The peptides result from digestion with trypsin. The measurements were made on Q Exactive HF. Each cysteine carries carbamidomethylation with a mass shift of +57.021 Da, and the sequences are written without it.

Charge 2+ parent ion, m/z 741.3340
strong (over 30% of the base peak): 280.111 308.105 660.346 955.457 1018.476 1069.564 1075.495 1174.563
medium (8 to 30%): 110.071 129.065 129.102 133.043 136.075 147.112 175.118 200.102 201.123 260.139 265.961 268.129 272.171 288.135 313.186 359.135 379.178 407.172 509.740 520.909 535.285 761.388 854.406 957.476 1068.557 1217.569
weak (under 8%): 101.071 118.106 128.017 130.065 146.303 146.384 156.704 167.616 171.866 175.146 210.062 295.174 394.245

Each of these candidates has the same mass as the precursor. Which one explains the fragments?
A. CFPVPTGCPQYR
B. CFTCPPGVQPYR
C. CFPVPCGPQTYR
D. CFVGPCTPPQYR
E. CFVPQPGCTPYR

(D)
A count of matched b and y ions gives 3 for A, 3 for B, 3 for C, 9 for D and 5 for E.

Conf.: 99%
Explained peaks:
- 175.118: y1+ +R
- 660.346: y5+
- 761.388: y6+ +T
- 1018.476: y8+ +PC
- 509.740: y8++
- 1075.495: y9+ +G
- 1174.563: y10+ +V
- 308.105: b2+ +CF
- 407.172: b3+ +V
- 133.043: a1+
- 280.111: a2+
- 379.178: a3+
- 359.135: PCT internal
- 101.071: immonium Q
- 136.075: immonium Y